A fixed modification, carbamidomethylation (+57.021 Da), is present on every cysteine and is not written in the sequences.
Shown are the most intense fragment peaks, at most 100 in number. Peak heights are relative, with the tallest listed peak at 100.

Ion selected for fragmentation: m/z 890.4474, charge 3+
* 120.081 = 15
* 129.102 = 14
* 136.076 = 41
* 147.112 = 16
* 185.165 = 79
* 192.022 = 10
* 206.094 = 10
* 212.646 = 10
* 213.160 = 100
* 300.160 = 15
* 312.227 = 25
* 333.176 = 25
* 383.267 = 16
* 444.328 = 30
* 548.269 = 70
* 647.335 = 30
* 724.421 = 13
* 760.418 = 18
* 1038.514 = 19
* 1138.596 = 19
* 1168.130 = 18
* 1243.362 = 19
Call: VIVAMGSITETAEETVDYLVSQGEK
Posterior probability: 90%
Precursor error: +1.9 ppm
Bond coverage: 9 of 24
Measured neutral mass: 2668.320 Da
Ion assignments: 129.102 = y1-H2O+ | 136.076 = imm Y | 147.112 = y1+ | 185.165 = a2+ | 213.160 = b2+ | 312.227 = b3+ | 333.176 = y3+ | 383.267 = b4+ | 548.269 = y5+ | 647.335 = y6+ | 760.418 = y7+ | 1038.514 = y9+

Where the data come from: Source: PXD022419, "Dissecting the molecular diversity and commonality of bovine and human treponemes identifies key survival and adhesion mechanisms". Sample conditions: material: cell pellet. The protease used was trypsin. The instrument used was Q Exactive.